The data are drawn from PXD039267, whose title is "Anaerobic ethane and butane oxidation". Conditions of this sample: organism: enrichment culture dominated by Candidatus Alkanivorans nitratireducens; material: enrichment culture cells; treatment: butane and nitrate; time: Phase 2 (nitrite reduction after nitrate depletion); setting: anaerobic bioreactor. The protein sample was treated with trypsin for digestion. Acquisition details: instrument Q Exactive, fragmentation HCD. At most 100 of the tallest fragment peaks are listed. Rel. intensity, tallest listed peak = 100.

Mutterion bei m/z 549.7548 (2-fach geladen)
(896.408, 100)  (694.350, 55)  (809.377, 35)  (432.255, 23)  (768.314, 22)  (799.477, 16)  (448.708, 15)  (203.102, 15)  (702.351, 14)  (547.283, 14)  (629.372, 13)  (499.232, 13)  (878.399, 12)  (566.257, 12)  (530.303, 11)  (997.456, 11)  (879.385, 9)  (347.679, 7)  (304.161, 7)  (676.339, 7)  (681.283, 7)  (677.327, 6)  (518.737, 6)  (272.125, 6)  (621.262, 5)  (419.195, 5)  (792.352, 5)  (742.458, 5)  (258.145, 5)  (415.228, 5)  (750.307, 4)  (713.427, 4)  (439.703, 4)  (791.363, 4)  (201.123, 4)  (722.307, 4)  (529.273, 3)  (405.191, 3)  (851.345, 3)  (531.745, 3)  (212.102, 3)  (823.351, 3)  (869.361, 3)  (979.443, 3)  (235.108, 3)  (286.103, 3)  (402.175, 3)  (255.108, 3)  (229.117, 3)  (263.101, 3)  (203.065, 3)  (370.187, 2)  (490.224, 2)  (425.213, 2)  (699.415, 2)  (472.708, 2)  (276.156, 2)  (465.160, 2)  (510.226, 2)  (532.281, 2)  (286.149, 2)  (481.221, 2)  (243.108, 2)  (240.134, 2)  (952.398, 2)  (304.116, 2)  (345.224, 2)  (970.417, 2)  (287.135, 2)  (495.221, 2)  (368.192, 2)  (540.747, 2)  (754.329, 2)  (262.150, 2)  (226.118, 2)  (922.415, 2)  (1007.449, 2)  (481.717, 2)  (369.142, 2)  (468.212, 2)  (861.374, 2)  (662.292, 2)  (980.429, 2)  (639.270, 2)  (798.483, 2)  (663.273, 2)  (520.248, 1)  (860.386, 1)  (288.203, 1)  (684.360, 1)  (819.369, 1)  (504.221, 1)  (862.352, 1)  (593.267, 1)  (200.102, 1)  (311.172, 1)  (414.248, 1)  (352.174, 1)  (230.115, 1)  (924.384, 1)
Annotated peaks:
203.065 → SD internal
203.102 → b2
235.108 → DF-CO internal
258.145 → y2-H2O
263.101 → DF internal
272.125 → b3-H2O
276.156 → y2
286.103 → TSD-H2O internal
286.149 → RE internal
304.116 → TSD internal
347.679 → y5^2
405.191 → y6^2
414.248 → y3-H2O
415.228 → y3-NH3
432.255 → y3
439.703 → y7-H2O^2
448.708 → y7^2
465.160 → SDFD internal
490.224 → y8-H2O^2
499.232 → y8^2
529.273 → y4-H2O
540.747 → p-H2O^2
547.283 → y4
676.339 → y5-H2O
677.327 → y5-NH3
694.350 → y5
791.363 → y6-H2O
792.352 → y6-NH3
809.377 → y6
823.351 → b7
878.399 → y7-H2O
879.385 → y7-NH3
896.408 → y7
952.398 → b8
979.443 → y8-H2O
980.429 → y8-NH3
997.456 → y8
Possible peptides:
1. TTSDFDREK (99%)
Modifications: none
Mass error: -3.5 ppm
Matched intensity: 63%
Bonds covered: 8 of 8
Order taken from the database: none